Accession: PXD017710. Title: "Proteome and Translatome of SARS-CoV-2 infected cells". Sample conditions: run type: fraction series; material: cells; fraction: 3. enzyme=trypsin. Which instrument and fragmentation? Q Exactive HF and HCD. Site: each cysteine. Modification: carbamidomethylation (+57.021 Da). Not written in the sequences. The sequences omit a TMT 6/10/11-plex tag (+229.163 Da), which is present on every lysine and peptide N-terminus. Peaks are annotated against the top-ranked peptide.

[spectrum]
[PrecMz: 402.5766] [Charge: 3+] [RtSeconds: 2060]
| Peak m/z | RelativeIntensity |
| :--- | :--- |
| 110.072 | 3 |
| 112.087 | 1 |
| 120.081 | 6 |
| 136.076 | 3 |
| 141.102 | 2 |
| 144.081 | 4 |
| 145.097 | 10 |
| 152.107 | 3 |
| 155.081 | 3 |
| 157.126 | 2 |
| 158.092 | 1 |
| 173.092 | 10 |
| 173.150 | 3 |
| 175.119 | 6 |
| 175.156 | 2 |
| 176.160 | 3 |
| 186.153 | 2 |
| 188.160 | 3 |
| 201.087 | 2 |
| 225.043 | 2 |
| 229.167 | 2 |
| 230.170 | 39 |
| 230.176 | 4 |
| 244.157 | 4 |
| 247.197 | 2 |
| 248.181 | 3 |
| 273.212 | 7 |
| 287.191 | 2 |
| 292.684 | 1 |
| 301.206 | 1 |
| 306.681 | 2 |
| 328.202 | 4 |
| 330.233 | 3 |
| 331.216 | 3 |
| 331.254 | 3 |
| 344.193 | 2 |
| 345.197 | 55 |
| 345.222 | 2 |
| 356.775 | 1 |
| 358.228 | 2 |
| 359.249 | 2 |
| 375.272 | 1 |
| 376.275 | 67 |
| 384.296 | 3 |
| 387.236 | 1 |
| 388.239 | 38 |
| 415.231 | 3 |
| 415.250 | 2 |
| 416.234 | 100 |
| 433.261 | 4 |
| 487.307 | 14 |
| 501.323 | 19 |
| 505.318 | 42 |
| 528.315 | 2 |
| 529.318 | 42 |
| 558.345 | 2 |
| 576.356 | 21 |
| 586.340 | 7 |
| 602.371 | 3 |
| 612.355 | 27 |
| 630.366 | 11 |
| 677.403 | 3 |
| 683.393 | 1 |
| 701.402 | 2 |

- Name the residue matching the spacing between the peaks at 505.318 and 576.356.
  Subtraction gives 71.038, which matches the residue mass of alanine (A) (71.037).

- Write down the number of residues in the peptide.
  The peptide is 7 residues long.

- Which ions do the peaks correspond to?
  145.097	int(TA-CO)
155.081	int(TA-H2O)
173.092	int(TA)
201.087	int(AE)
230.170	cleaved tag
244.157	y2-H2O++
345.197	b1
359.249	y1-NH3
376.275	y1
387.236	y5-NH3++
388.239	a2
416.234	b2
487.307	y2-H2O
501.323	a3
505.318	y2
529.318	b3
558.345	y3-H2O
576.356	y3
602.371	a4
612.355	b4-H2O
630.366	b4
677.403	y4
683.393	b5-H2O
701.402	b5

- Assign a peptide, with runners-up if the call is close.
  DALTAEK (99%)

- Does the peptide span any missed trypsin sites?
  No, none.

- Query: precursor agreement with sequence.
  Calculated m/z 402.5762 implies an error of +0.9 ppm.